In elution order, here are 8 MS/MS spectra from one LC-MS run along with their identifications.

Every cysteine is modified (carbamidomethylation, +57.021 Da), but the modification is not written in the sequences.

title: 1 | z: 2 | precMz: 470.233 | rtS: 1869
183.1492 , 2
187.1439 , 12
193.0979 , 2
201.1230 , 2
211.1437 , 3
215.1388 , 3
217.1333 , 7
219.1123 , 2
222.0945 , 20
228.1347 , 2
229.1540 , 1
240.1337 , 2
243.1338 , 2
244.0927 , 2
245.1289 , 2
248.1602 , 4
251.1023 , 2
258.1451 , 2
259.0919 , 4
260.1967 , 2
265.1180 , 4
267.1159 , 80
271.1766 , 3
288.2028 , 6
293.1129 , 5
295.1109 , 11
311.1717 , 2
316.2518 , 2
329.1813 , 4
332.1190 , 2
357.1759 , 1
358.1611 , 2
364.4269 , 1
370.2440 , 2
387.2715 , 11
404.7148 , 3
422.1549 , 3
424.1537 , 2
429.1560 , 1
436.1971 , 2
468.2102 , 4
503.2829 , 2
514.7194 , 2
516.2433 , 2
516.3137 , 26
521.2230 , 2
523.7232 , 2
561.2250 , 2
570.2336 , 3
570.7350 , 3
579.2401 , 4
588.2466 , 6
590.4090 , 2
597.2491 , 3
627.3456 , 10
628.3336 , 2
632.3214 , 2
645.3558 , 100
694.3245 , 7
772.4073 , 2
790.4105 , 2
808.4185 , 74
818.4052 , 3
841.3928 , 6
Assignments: {"645.3558": "y5", "267.1159": "a2", "808.4185": "y6", "516.3137": "y4", "387.2715": "y3", "295.1109": "b2", "627.3456": "y5-18", "288.2028": "y2", "293.1129": "int. YE", "259.0919": "int. EE", "265.1180": "int. YE-28", "271.1766": "y2-17", "404.7148": "y6^2", "422.1549": "int. YEE", "424.1537": "b3", "358.1611": "int. EEV", "790.4105": "y6-18", "370.2440": "y3-17", "628.3336": "y5-17", "521.2230": "int. YEEV"}
Putative peptide: MYEEVLR (0.99)
PTMs: none
Monoisotopic mass: 938.4532 Da
Residues whose order the peaks leave open: L6-R7

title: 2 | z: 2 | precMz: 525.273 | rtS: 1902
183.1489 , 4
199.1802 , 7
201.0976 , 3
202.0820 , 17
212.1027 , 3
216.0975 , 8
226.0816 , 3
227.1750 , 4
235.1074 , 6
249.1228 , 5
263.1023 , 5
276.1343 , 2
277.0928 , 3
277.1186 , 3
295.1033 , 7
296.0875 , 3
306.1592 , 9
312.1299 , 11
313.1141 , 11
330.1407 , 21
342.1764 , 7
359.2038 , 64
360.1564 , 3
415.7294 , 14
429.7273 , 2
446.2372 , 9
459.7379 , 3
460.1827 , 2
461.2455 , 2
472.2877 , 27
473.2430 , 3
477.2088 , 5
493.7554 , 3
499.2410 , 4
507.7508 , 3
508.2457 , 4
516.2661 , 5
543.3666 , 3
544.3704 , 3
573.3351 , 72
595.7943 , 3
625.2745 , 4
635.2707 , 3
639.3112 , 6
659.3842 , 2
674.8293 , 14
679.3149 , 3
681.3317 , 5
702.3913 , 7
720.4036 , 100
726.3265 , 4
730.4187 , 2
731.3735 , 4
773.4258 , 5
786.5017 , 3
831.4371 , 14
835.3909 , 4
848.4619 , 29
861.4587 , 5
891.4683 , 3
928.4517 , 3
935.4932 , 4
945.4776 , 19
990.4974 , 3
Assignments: {"720.4036": "y6", "573.3351": "y5", "359.2038": "y3", "848.4619": "y7", "472.2877": "y4", "330.1407": "b3", "202.0820": "b2", "415.7294": "y7-18^2", "831.4371": "y7-17", "312.1299": "b3-18", "313.1141": "b3-17", "216.0975": "int. SQ", "342.1764": "y3-17", "702.3913": "y6-18", "249.1228": "int. FT", "516.2661": "precursor-18^2", "477.2088": "b4", "935.4932": "y8", "459.7379": "y8-17^2", "276.1343": "int. QF", "460.1827": "b4-17"}
Putative peptide: NSQFTLPSR (0.99)
PTMs: none
Monoisotopic mass: 1048.5302 Da
Residues whose order the peaks leave open: P7-R9
Probably mixed in: ILASEAEMAEKINR (3+), giving b2 227.1750, y5 659.3842, y6 730.4187, y7 861.4587, y8 990.4974

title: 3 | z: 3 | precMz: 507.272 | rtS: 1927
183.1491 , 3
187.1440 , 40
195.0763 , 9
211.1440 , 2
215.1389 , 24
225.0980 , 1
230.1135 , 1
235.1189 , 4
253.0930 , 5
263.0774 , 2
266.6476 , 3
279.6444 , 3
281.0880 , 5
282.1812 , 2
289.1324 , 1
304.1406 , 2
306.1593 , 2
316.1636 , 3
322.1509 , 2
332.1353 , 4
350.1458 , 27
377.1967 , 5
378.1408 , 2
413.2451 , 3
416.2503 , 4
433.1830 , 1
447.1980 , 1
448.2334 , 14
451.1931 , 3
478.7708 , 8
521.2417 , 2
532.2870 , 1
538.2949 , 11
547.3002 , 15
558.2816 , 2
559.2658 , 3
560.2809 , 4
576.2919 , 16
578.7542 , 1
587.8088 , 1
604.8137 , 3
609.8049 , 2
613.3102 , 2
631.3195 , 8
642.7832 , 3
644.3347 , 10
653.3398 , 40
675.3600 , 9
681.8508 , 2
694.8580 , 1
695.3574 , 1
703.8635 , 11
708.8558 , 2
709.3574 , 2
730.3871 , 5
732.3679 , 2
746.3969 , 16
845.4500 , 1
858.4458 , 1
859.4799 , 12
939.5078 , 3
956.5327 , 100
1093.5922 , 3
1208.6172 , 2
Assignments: {"956.5327": "y9", "187.1440": "a2", "653.3398": "y12^2", "350.1458": "int. PDH", "215.1389": "b2", "576.2919": "y5", "746.3969": "y7", "547.3002": "y10^2", "448.2334": "y4", "859.4799": "y8", "703.8635": "y13^2", "644.3347": "y12-18^2", "675.3600": "y6", "478.7708": "y9^2", "631.3195": "int. PDHPLA", "377.1967": "y3", "253.0930": "int. DH", "235.1189": "int. HP", "560.2809": "int. PDHPL", "559.2658": "y5-17", "604.8137": "y11^2", "939.5078": "y9-17", "451.1931": "int. TPDH", "1093.5922": "y10", "183.1491": "int. PL-28", "306.1593": "y2", "282.1812": "int. PLA", "1208.6172": "y11", "211.1440": "int. PL", "695.3574": "y13-17^2", "694.8580": "y13-18^2", "289.1324": "y2-17", "447.1980": "int. PDHP", "225.0980": "int. DH-28", "845.4500": "b8"}
Putative peptide: ITPDHPLAVQAAMR (0.99)
PTMs: none
Monoisotopic mass: 1518.7977 Da
Residues whose order the peaks leave open: M13-R14

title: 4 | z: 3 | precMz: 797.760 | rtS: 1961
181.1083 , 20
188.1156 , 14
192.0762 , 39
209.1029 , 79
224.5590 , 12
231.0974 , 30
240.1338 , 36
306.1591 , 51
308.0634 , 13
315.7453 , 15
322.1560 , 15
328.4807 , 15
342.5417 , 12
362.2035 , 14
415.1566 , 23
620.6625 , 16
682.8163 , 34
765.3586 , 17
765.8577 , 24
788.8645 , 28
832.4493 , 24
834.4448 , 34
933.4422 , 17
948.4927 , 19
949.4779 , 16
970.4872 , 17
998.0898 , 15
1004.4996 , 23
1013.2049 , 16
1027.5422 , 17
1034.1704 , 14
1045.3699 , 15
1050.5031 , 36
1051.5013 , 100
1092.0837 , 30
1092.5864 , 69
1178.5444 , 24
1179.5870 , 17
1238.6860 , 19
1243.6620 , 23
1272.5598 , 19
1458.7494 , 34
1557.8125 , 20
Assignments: {"209.1029": "b2", "1092.5864": "y23^2 isotope", "306.1591": "b3", "834.4448": "b9", "1458.7494": "y15", "1092.0837": "y23^2", "832.4493": "y7", "1243.6620": "y12", "181.1083": "a2", "1557.8125": "y16"}
Putative peptide: AHPGSASLIVGTGPGGTVTEADRIK (0.90)
PTMs: none
Monoisotopic mass: 2390.2554 Da
Residues whose order the peaks leave open: A1-H2, G4-I9, G11-G13, P14-V18, T19-K25

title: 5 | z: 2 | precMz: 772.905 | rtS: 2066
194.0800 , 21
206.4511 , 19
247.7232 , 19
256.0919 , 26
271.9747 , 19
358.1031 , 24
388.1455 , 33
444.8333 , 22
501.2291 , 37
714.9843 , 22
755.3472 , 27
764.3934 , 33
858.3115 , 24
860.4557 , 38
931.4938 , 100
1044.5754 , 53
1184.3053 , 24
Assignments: {"931.4938": "y8", "1044.5754": "y9", "860.4557": "y7", "501.2291": "b5", "764.3934": "precursor-17^2", "388.1455": "b4", "256.0919": "b3-18"}
Putative peptide: DTGNLLASINRNEK (0.90)
PTMs: none
Monoisotopic mass: 1543.7954 Da
Residues whose order the peaks leave open: D1-N4, S8-K14

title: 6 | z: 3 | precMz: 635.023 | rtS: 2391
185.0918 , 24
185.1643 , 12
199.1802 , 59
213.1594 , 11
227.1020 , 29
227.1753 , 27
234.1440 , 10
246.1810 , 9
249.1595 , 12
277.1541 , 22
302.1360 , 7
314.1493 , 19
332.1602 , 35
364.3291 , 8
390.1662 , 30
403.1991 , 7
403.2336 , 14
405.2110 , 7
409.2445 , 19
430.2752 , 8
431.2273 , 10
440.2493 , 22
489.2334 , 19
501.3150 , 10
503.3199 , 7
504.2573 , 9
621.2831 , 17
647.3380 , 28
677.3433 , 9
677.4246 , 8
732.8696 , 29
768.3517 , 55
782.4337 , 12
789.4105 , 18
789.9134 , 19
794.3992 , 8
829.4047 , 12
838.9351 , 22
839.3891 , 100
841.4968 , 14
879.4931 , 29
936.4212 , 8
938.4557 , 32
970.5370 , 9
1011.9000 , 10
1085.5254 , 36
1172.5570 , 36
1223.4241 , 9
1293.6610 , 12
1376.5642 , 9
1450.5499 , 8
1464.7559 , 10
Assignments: {"199.1802": "a2", "879.4931": "y7", "732.8696": "y13^2", "647.3380": "y11^2", "227.1753": "b2", "440.2493": "y7^2", "789.9134": "y14^2 isotope", "789.4105": "y14^2", "1293.6610": "y11", "234.1440": "y2"}
Putative peptide: LLVLGNPESTKQELFSK (0.90)
PTMs: none
Monoisotopic mass: 1902.0462 Da
Residues whose order the peaks leave open: G5-N6, P7-T10, K11-F15, S16-K17

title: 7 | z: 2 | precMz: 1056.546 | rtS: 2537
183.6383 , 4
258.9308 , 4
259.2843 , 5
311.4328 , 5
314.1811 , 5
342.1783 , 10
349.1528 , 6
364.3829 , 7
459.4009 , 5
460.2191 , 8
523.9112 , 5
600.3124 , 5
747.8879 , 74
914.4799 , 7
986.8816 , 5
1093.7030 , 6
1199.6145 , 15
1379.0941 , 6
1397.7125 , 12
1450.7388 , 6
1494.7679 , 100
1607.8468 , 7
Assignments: {"1494.7679": "y16", "747.8879": "y16^2", "1199.6145": "y13", "1397.7125": "y15", "342.1783": "b4", "914.4799": "y10", "1607.8468": "y17", "349.1528": "int. NAY", "600.3124": "y13^2", "314.1811": "a4"}
Putative peptide: GVNAYIPPTPTSPFAPAGAAGR (0.90)
PTMs: none
Monoisotopic mass: 2111.0800 Da
Residues whose order the peaks leave open: G1-A4, P8-T9, P10-S12, P13-R22

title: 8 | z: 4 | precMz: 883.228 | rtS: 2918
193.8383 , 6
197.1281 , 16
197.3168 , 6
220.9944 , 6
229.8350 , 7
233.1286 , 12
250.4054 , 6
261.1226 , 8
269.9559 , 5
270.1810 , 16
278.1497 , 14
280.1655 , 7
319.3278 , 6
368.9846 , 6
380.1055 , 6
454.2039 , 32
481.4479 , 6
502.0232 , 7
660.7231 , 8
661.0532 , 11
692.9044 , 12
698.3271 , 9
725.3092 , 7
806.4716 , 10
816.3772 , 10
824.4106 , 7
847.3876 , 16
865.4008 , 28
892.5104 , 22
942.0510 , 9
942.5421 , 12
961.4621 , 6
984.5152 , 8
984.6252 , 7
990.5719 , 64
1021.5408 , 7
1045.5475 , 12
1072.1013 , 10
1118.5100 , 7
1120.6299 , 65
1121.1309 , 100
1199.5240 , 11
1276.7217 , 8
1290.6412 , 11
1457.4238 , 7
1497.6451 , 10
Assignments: {"1121.1309": "y20^2 isotope", "1120.6299": "y20^2", "990.5719": "y18^2", "454.2039": "b4", "892.5104": "y16^2", "197.1281": "int. PV", "942.5421": "y8-17", "692.9044": "y12^2", "233.1286": "int. PY-28", "1290.6412": "b12", "661.0532": "y18^3 isotope", "1072.1013": "y19^2", "806.4716": "y14^2", "698.3271": "b6", "942.0510": "y17^2", "261.1226": "int. PY", "660.7231": "y18^3", "824.4106": "b15^2", "961.4621": "b9-18"}
Putative peptide: SQHTPFPSPPTIPYPVTAVQPQTVASFPLRLR (0.90)
PTMs: none
Monoisotopic mass: 3528.8882 Da
Residues whose order the peaks leave open: S1-T4, P5-F6, P7-I12, T17-A18, V19-Q20, P21-R32

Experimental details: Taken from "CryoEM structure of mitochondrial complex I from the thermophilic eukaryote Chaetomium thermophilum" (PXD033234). The analysed material came from Thermochaetoides thermophila. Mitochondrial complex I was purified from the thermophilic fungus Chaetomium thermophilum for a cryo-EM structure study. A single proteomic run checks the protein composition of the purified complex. Digestion: trypsin. Fragmentation was carried out by HCD, with Orbitrap Fusion Lumos as the instrument.